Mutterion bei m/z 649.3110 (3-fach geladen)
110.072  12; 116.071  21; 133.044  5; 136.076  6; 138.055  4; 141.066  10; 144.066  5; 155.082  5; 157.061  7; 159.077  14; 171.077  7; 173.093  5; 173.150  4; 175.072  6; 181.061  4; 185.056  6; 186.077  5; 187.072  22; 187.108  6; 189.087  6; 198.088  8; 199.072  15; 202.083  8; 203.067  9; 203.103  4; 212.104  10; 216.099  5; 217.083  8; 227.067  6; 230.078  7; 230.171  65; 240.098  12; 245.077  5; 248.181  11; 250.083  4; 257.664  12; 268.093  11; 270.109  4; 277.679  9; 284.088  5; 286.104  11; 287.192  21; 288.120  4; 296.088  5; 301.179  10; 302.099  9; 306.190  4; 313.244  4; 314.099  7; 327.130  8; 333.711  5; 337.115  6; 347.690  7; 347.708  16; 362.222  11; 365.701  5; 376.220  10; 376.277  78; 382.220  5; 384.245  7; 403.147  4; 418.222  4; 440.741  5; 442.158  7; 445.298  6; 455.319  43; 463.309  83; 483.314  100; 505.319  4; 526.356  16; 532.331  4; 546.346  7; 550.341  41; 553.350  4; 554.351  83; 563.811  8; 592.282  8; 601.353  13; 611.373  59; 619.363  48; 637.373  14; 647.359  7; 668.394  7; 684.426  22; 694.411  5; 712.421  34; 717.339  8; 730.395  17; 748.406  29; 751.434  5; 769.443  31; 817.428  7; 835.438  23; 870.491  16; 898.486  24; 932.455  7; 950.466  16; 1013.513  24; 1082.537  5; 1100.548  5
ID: (tmt)-GPVAGTGEDSES(ph)SSK(tmt)
Conf.: 0.65
Alternatives: (tmt)-GPVAGTGEDS(ph)ESSSK(tmt), 0.20; (tmt)-GPVAGTGEDSESS(ph)SK(tmt), 0.15
The site of the modification is ambiguous.
From protein: Treacle protein (Tcof1, O08784); Residues: 748-762; Organism: Mus musculus
Peak assignments for the first candidate:
y1: 376.28
y2: 463.31
y3: 550.34
y4: 717.34
b1: 287.19
b2: 384.25
b3: 483.31
b4: 554.35
b5: 611.37
b6: 712.42
b7: 769.44
b8: 898.49
b9: 1013.51
b10: 1100.55
y2-H2O: 445.30
y3-H2O: 532.33
y4-H3PO4: 619.36
y5-H3PO4: 748.41
y6-H3PO4: 835.44
y6-H3PO4 2+: 418.22
y7-H3PO4: 950.47
b6-H2O: 694.41
b7-H2O: 751.43
b10-H2O: 1082.54
a3: 455.32
a4: 526.36
a6: 684.43
a8: 870.49
int GT-H2O: 141.07
int SS-H2O: 157.06
int GT: 159.08
int SS: 175.07
int DS-H2O: 185.06
int GE: 187.07
int SE-CO: 189.09
int GTG-H2O: 198.09
int SE-H2O: 199.07
int DS: 203.07
int GTG: 216.10
int SE: 217.08
int ED-H2O: 227.07
int ED: 245.08
int TGE-H2O: 270.11
int GED-H2O: 284.09
int TGE: 288.12
int GED: 302.10
int TGED: 403.15
whole tag: 230.17

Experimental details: The sample was taken from Mus musculus. Sample conditions: strain: C57BL/6J; material: pancreatic islets.